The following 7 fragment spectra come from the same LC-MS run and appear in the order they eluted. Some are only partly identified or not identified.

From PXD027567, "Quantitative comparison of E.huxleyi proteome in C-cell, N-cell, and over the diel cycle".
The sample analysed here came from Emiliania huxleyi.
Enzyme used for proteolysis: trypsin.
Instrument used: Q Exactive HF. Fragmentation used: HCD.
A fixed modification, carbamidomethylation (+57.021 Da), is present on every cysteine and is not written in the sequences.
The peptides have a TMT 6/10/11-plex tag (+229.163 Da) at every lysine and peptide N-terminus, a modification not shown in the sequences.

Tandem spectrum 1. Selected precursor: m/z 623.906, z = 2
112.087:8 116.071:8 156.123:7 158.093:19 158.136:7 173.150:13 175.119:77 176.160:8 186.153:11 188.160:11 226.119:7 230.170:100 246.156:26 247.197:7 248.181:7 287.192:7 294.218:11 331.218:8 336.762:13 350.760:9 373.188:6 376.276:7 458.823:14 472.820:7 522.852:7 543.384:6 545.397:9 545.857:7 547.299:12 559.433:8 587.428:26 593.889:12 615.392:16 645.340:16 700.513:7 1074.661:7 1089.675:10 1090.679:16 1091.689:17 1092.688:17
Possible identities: unassigned

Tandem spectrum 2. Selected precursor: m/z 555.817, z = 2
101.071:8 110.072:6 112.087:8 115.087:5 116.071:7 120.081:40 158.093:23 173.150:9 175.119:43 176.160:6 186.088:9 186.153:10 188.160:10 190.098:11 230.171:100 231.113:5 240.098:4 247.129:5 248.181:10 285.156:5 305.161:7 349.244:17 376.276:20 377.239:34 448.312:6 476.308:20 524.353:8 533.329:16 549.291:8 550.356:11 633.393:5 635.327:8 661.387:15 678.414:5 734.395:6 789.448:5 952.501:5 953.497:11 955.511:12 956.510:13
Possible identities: {"FVGQQFR": "very likely, 90%"}
Modified residues: only the fixed ones | Theoretical neutral mass: 1109.6185 Da | Backbone bonds with an ion: 6 of 6
Peak identities:
| m/z | ion |
|---|---|
| 101.071 | Q immonium |
| 112.087 | R-NH3 immonium |
| 120.081 | F immonium |
| 158.093 | y1-NH3 |
| 175.119 | y1 |
| 186.088 | internal GQ |
| 230.171 | cleaved tag |
| 285.156 | internal VGQ |
| 305.161 | y2-NH3 |
| 349.244 | a1 |
| 377.239 | b1 |
| 448.312 | a2 |
| 476.308 | b2 |
| 533.329 | b3 |
| 633.393 | a4 |
| 635.327 | y5 |
| 661.387 | b4 |
| 734.395 | y6 |
| 789.448 | b5 |

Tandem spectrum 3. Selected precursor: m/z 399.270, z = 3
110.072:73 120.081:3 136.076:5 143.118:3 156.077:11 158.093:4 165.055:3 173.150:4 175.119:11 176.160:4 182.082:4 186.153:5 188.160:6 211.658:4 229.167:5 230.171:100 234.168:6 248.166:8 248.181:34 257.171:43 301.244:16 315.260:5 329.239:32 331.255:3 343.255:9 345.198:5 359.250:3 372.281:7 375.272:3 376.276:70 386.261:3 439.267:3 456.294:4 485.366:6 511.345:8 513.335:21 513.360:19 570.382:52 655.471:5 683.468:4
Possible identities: {"VAIGIHK": "likely, 70%"}
Peak identities:
| m/z | ion |
|---|---|
| 110.072 | H immonium |
| 230.171 | cleaved tag |
| 257.171 | y2++ |
| 301.244 | a1 |
| 329.239 | b1 |
| 359.250 | y1-NH3 |
| 372.281 | a2 |
| 376.276 | y1 |
| 485.366 | a3 |
| 513.335 | y2 |
| 513.360 | b3 |
| 570.382 | b4 |
| 655.471 | a5 |
| 683.468 | b5 |

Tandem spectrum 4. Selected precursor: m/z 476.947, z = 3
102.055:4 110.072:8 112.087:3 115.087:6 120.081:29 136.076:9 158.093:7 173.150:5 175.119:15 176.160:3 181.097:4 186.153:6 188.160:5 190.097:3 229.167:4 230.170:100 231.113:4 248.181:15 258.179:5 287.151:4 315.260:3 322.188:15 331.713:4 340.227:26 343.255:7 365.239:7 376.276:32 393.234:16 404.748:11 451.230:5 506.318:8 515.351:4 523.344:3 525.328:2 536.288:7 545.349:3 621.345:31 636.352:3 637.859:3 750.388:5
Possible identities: {"EVYERFK": "toss-up, 50%"}
Peak identities:
| m/z | ion |
|---|---|
| 102.055 | E immonium |
| 112.087 | R-NH3 immonium |
| 120.081 | F immonium |
| 136.076 | Y immonium |
| 230.170 | cleaved tag |
| 331.713 | y3-NH3++ |
| 340.227 | y3++ |
| 376.276 | y1 |
| 404.748 | y4++ |
| 506.318 | y2-NH3 |
| 523.344 | y2 |
| 621.345 | b3 |
| 750.388 | b4 |

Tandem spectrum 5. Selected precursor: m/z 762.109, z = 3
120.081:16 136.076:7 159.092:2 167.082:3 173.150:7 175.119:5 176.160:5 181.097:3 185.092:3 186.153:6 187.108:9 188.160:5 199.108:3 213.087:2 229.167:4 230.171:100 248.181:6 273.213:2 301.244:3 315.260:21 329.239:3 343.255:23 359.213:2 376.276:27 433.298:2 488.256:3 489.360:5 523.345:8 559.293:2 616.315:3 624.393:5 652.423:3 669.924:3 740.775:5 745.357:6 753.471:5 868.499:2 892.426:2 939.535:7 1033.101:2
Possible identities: {"LPTEM[Oxidation]EIKDTYLK": "near certain, 98%"}
Modified residues: oxidation on M5 | Theoretical neutral mass: 2283.3005 Da | Backbone bonds with an ion: 7 of 12 | Source protein: Geranylgeranyl diphosphate reductase, chloroplastic (EMIHUDRAFT_432259, R1C779)
Peak identities:
| m/z | ion |
|---|---|
| 136.076 | Y immonium |
| 230.171 | cleaved tag |
| 315.260 | a1 |
| 343.255 | b1 |
| 376.276 | y1 |
| 489.360 | y2 |
| 523.345 | b3-H2O |
| 652.423 | y3 |
| 669.924 | y7++ |
| 740.775 | precursor-CH4SO+++ |
| 753.471 | y4 |
| 868.499 | y5 |

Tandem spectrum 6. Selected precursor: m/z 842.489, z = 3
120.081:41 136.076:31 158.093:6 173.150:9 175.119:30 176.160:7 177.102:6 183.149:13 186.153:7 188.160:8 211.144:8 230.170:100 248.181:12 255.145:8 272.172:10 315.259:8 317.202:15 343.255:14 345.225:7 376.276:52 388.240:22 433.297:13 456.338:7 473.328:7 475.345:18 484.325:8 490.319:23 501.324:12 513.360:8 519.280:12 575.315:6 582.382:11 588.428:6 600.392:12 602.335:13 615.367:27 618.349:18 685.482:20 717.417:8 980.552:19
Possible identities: {"SALNPLEFSKPAQAEVLPR": "very likely, 90%"}
Modified residues: only the fixed ones | Theoretical neutral mass: 2524.4419 Da | Backbone bonds with an ion: 8 of 18
Peak identities:
| m/z | ion |
|---|---|
| 120.081 | F immonium |
| 158.093 | y1-NH3 |
| 175.119 | y1 |
| 230.170 | cleaved tag |
| 255.145 | y2-NH3 |
| 272.172 | y2 |
| 317.202 | b1 |
| 388.240 | b2 |
| 473.328 | a3 |
| 484.325 | y4 |
| 501.324 | b3 |
| 615.367 | b4 |
| 980.552 | y9 |

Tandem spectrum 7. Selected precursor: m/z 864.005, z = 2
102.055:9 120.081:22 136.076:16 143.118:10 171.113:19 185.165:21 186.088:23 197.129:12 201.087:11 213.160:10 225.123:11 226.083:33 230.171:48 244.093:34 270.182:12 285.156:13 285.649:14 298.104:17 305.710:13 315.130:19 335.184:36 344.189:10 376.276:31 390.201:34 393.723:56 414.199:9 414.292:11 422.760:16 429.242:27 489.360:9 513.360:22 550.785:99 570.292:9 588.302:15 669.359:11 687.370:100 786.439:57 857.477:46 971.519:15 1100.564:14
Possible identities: {"CPTVVANEIGLVLL": "very likely, 95%"}
Modified residues: only the fixed ones | Theoretical neutral mass: 1725.9902 Da | Backbone bonds with an ion: 7 of 13
Peak identities:
| m/z | ion |
|---|---|
| 102.055 | E immonium |
| 230.171 | cleaved tag |
| 270.182 | internal VVA |
| 285.156 | internal VAN |
| 315.130 | internal ANE |
| 390.201 | b1 |
| 414.199 | internal VANE |
| 570.292 | b3-H2O |
| 588.302 | b3 |
| 669.359 | b4-H2O |
| 687.370 | b4 |
| 786.439 | b5 |
| 857.477 | b6 |
| 971.519 | b7 |
| 1100.564 | b8 |